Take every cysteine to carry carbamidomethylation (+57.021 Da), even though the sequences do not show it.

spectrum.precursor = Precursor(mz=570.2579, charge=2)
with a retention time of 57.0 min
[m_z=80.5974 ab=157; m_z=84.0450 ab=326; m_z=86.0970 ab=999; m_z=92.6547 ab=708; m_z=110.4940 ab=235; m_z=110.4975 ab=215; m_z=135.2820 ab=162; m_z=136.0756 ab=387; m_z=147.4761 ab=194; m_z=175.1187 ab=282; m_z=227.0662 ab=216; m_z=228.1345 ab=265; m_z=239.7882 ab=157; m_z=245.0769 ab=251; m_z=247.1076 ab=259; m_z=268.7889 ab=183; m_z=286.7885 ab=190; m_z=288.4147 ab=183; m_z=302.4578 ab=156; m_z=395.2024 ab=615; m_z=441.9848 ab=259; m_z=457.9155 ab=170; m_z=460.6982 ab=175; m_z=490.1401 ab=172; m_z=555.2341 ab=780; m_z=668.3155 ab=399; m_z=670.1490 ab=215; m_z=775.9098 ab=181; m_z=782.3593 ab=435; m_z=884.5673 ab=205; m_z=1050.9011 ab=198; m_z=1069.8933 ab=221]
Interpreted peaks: 175.1187 (y1 +R) | 395.2024 (y3 +GY) | 555.2341 (y4 +C) | 668.3155 (y5 +L) | 782.3593 (y6 +N) | 245.0769 (b2 +ED) | 227.0662 (b2-H2O) | 228.1345 (int. LN) | 84.0450 (immonium E-H2O) | 86.0970 (immonium L/I) | 136.0756 (immonium Y)
Sequence: EDLNLCGYR
ID confidence: 90%
Other contenders: nothing close
Modifications: only the fixed ones
Formula: C47H74N14O17S
Monoisotopic mass: 1138.5077 Da
Backbone bonds with an ion: 6 of 8
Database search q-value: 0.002
Protein: Twinfilin-1 (TWF1, A0A671YCK4)
Precursor neutral mass: 1138.501 Da
Residues whose order the peaks leave open: E1-D2, G7-Y8

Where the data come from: Biological source: Sparus aurata. Sample conditions: material: skin mucus; treatment: hypoxia. The protease used was trypsin. MS instrument: Q Exactive.